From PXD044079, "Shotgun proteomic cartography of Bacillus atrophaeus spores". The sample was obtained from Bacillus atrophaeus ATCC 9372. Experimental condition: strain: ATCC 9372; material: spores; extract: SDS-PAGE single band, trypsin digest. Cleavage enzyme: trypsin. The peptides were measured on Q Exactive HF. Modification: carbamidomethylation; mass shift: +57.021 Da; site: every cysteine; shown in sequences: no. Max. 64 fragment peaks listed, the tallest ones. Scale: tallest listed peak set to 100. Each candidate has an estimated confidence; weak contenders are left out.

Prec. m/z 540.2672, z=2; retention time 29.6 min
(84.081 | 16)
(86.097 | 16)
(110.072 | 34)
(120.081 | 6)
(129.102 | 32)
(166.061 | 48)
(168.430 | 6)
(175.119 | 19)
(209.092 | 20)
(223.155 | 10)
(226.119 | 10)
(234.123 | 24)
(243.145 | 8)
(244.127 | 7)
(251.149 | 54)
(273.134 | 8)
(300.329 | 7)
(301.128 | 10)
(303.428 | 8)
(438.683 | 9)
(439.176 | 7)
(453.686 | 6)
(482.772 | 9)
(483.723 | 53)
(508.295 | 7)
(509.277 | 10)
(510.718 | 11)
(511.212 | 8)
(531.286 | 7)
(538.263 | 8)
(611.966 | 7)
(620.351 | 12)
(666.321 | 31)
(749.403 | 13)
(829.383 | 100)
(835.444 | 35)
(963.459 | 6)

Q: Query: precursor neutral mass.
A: From (m/z − 1.00728) × 2 we get 1078.520 Da.

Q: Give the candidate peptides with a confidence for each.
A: IHYQAYER - confident, 99%

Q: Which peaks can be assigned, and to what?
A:
ion	m/z
y1	175.119
y4	538.263
y5	666.321
y6	829.383
y7(2+)	483.723
b2	251.149
a2	223.155
int HY-CO	273.134
int HY	301.128
imm. L/I	86.097
imm. H	110.072

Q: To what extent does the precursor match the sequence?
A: The expected m/z is 540.2671, making the error +0.2 ppm.

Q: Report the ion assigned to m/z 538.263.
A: Assignment for m/z 538.263: y4, i.e. the last 4 residues (AYER), charge 1+.